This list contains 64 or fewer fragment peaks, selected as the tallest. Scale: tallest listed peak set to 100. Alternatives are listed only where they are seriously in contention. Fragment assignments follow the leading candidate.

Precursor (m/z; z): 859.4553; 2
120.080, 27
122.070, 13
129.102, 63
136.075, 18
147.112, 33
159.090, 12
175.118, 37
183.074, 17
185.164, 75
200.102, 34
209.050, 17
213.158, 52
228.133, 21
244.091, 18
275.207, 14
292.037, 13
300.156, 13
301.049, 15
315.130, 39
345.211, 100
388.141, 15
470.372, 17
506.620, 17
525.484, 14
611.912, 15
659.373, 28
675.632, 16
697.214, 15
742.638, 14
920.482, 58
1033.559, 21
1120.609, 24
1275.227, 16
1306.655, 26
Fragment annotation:
y1 +K: 147.112
y3 +PT: 345.211
y7: 659.373
y10 +GGF: 920.482
y11 +L: 1033.559
y14 +DAS: 1306.655
b2 +IV: 213.158
y1-H2O: 129.102
a2: 185.164
int(AQ): 200.102
int(LGG): 228.133
int(QD): 244.091
int(AQD): 315.130
immonium F: 120.080
Peptide call: IVAQDASLGGFSGGLPTK - 90%
Mods: none
Elemental formula: C76H124N20O25
Theoretical neutral mass: 1716.9046 Da
Error: -5.0 ppm
Share of listed intensity explained: 64%
Bond coverage: 7 of 17
Measured neutral mass: 1716.896 Da
Residues whose order the peaks leave open: I1-V2, A3-Q4, D5-S7, G9-F11, S12-L15, P16-T17

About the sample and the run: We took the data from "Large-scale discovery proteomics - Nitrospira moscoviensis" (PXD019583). Sample origin: Nitrospira moscoviensis. Sample conditions: run type: fraction series; strain: M-1; genome: NZ_CP011801.1; material: cells; medium: NOB mineral salts medium with nitrite; setting: membrane bioreactor, steady state; extract: soluble protein fraction, high pH reversed-phase fractionated; fraction: high pH fraction 6. Digestion protease: trypsin. Instrument | Q Exactive.